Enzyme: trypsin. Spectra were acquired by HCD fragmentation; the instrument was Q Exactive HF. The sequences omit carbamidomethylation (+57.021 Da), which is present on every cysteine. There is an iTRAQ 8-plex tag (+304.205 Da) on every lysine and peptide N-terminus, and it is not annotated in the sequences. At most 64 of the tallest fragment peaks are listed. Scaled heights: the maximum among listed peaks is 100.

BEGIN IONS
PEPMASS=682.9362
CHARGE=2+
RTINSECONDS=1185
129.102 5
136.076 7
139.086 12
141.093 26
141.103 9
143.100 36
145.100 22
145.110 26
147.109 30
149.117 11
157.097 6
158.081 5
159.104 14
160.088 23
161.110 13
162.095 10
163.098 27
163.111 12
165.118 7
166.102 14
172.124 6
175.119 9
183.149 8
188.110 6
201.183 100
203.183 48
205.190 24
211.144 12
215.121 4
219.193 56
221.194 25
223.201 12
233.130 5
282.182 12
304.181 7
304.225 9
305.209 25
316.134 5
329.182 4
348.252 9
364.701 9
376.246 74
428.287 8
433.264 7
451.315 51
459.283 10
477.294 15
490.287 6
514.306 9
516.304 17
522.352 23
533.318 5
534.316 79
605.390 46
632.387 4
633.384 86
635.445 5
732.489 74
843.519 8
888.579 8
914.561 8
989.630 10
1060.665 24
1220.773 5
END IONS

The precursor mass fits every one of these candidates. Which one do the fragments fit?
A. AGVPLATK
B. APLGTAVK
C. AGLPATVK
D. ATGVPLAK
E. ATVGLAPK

D fits best.

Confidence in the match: high, 99%
What each peak is: y1 = 451.315 | y2 = 522.352 | y4 = 732.489 | y6 = 888.579 | y7 = 989.630 | b1 = 376.246 | b2 = 477.294 | b3 = 534.316 | b4 = 633.384 | b6 = 843.519 | b7 = 914.561 | b2-H2O = 459.283 | b3-H2O = 516.304 | a1 = 348.252 | a4 = 605.390 | int(PLA) = 282.182 | tag ion = 305.209